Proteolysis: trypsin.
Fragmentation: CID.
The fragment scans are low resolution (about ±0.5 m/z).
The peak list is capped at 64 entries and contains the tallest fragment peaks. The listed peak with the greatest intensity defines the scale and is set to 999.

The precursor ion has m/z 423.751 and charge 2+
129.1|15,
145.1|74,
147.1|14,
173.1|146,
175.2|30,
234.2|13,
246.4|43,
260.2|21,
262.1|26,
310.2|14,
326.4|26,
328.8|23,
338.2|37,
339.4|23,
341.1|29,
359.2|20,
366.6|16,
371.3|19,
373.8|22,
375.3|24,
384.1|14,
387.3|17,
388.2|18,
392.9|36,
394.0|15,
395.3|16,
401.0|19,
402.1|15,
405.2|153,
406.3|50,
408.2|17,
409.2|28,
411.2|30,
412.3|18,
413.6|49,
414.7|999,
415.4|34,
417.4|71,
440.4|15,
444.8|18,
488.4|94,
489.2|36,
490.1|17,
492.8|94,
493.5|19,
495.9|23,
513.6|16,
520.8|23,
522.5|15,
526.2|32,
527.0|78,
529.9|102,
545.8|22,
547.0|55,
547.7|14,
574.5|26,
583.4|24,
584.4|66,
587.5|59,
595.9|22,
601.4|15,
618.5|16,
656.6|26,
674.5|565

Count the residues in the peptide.
8 residues.

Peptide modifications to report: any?
No, there is none to report.

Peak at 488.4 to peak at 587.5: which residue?
Subtraction gives 99.1, which matches the residue mass of valine (V) (99.1).

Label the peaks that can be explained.
414.7 is precursor-H2O(2+) | 674.5 is y6 | 173.1 is b2 | 488.4 is y4 | 145.1 is a2 | 587.5 is y5 | 246.4 is y2 | 489.2 is y4+i | 341.1 is b4-H2O | 375.3 is y3 | 583.4 is b6-H2O | 260.2 is b3 | 359.2 is b4

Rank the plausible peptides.
1. TASVIEVK [high]

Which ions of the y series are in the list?
y2, y3, y4, y5 and y6.

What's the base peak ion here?
At m/z 414.7: precursor-H2O(2+), corresponding to the whole peptide after loss of water.

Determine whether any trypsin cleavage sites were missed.
There are none.

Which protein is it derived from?
Chitin-binding type-4 domain-containing protein (A0A8W8IQ91), residues 97 to 104; it is shared, with other genes numbering 1.